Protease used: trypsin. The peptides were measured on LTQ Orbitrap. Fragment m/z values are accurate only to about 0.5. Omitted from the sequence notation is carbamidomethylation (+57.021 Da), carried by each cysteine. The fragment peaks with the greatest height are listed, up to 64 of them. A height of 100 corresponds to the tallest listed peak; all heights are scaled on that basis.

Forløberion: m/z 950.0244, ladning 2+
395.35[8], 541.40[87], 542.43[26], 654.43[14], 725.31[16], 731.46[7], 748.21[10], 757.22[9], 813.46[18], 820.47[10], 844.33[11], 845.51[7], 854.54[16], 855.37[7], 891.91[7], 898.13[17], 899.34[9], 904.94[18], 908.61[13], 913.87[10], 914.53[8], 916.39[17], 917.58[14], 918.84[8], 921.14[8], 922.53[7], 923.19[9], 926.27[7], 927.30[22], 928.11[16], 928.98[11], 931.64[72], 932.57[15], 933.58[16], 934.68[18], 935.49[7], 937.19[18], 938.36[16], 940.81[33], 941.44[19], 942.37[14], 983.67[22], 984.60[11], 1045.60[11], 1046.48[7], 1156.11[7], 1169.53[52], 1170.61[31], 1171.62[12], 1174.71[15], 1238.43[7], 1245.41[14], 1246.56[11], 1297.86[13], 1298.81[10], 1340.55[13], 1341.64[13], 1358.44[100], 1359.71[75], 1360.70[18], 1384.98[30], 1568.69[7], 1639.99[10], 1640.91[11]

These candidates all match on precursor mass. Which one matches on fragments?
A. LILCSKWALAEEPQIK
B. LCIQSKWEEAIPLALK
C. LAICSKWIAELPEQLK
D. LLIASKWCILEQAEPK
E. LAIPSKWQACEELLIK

Which one? B, LCIQSKWEEAIPLALK.

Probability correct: 0.99
Ions assigned: 541.40 y5 | 542.43 y5 iso1 | 654.43 y6 | 725.31 y7 | 757.22 y13 2+ | 813.46 y14 2+ | 820.47 b14 2+ | 854.54 y8 | 855.37 y8 iso1 | 916.39 b7 | 940.81 parent-H2O 2+ | 983.67 y9 | 984.60 y9 iso1 | 1045.60 b8 | 1046.48 b8 iso1 | 1169.53 y10 | 1170.61 y10 iso1 | 1174.71 b9 | 1245.41 b10 | 1246.56 b10 iso1 | 1297.86 y11 | 1298.81 y11 iso1 | 1340.55 b11-H2O | 1358.44 b11 | 1384.98 y12 | 1568.69 b13 | 1639.99 b14 | 1640.91 b14 iso1